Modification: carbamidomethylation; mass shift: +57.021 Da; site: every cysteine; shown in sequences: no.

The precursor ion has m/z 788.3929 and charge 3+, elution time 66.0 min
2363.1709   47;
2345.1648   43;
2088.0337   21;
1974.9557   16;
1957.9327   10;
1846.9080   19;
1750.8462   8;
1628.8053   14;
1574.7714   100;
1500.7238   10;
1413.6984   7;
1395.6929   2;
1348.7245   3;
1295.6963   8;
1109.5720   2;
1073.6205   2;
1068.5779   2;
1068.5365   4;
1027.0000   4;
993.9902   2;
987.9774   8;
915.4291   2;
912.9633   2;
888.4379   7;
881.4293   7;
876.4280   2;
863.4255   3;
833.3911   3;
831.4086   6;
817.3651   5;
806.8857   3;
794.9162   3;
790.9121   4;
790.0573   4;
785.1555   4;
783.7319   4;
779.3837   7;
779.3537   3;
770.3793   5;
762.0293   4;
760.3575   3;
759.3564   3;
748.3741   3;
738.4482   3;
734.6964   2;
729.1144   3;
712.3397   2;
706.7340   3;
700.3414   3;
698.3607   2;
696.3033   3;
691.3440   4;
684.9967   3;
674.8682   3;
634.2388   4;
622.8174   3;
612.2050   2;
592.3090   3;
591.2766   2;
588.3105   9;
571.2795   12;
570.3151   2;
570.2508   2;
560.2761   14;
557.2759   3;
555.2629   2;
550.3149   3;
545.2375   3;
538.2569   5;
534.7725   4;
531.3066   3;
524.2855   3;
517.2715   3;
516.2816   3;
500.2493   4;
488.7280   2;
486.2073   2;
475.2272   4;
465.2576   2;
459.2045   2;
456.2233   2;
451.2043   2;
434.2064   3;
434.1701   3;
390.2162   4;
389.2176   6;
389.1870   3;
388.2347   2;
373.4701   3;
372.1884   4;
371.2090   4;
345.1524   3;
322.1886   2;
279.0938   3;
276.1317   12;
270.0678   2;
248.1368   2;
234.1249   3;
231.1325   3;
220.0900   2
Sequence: QFLQAFQSPEVEKAAEHEFK
Confidence: 98%
Other contenders: -
PTMs: none; Molecular formula: C108H159N27O33; Theoretical neutral mass: 2362.1594 Da; Error: -1.1 ppm; Matched intensity: 41%; Backbone bonds with an ion: 10 of 19; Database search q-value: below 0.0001; Protein's organism: Flavobacterium johnsoniae; Residues the ladder does not order: Q1-F2, P9-K13, A15-E16, H17-K20
Identified fragments:
mz,ion
560.28,y4
760.36,y6
831.41,y7
1413.70,y12
1500.72,y13
1628.81,y14
888.44,y15^2
1846.91,y16
1974.96,y17
987.98,y17^2
2088.03,y18
276.13,b2
389.22,b3
517.27,b4
588.31,b5
863.43,b7
1395.69,y12-H2O
698.36,y12-H2O^2
915.43,y16-NH3^2
1957.93,y17-NH3
371.21,b3-H2O
372.19,b3-NH3
500.25,b4-NH3
571.28,b5-NH3
1027.00,b18-NH3^2
248.14,a2
2363.17,prec
475.23,int. QAFQ

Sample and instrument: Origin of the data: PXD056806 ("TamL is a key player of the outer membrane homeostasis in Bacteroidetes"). The specimen is from Flavobacterium johnsoniae. Sample details: medium: CYE medium. Peptides were produced with trypsin as the protease. The instrument used was timsTOF Pro.